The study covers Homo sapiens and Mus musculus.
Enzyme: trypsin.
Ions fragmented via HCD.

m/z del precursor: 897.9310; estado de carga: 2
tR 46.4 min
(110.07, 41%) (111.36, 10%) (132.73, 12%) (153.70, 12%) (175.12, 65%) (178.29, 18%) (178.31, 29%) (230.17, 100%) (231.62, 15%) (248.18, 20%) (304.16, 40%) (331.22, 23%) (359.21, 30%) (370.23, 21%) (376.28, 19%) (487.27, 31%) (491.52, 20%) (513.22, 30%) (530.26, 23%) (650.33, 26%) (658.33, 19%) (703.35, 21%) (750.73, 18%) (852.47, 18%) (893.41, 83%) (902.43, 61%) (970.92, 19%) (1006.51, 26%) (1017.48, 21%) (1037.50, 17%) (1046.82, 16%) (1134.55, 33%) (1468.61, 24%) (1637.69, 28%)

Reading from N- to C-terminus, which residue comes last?
Arginine (R).

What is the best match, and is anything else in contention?
(tmt)-EQYQDLQMPEER (prob. 99%)

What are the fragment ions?
175.12: y1 | 230.17: whole tag | 304.16: y2 | 331.22: a1 | 359.21: b1 | 487.27: b2 | 513.22: y4-NH3 | 530.26: y4 | 650.33: b3 | 893.41: b5 | 902.43: y7 | 1006.51: b6 | 1017.48: y8 | 1134.55: b7